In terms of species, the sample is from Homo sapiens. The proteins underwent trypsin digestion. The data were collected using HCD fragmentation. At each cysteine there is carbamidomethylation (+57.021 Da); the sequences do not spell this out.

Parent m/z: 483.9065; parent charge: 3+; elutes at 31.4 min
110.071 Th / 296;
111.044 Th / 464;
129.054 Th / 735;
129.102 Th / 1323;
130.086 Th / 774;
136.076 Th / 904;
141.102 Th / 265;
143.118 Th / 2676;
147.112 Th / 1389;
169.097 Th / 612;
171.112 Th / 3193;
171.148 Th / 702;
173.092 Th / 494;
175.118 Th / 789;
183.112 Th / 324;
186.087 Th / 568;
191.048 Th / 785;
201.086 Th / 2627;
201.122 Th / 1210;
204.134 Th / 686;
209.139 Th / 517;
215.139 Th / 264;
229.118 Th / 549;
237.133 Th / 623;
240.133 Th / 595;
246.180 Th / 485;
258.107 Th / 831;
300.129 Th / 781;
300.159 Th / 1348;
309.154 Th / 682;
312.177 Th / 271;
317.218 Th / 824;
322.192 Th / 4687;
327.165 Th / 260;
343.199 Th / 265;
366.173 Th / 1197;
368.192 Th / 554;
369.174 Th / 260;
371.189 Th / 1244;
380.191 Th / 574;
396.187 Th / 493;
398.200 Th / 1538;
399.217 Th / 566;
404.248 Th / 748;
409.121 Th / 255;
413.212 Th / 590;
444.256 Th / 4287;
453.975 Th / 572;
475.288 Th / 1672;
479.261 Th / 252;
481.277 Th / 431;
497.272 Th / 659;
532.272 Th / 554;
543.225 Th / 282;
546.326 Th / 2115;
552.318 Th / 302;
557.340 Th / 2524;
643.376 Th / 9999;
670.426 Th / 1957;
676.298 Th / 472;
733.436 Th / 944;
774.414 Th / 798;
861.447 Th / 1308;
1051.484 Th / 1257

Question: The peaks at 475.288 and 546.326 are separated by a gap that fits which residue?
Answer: Spacing 71.038 -> alanine (A), residue mass 71.037.

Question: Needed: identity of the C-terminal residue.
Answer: That is lysine (K).

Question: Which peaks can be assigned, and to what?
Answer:
147.112: y1
246.180: y2
317.218: y3
404.248: y4
475.288: y5
546.326: y6
643.376: y7
322.192: y7 2+
774.414: y8
861.447: y9
201.122: b2
676.298: b6
129.102: y1-H2O
130.086: y1-NH3
183.112: b2-H2O
240.133: PAA internal
327.165: PAAS internal
398.200: PAASA internal
497.272: PAASAV internal

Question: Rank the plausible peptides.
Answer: VTEVCSMPAASAVK (0.99)

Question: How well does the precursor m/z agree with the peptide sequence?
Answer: Calc. m/z 483.9074, error -1.8 ppm.

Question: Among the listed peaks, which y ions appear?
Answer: y1, y2, y3, y4, y5, y6, y7, y8 and y9.

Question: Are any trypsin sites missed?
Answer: It has none.

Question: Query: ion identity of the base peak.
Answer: The peak at m/z 643.376 belongs to y7, i.e. the last 7 residues (PAASAVK), charge 1+.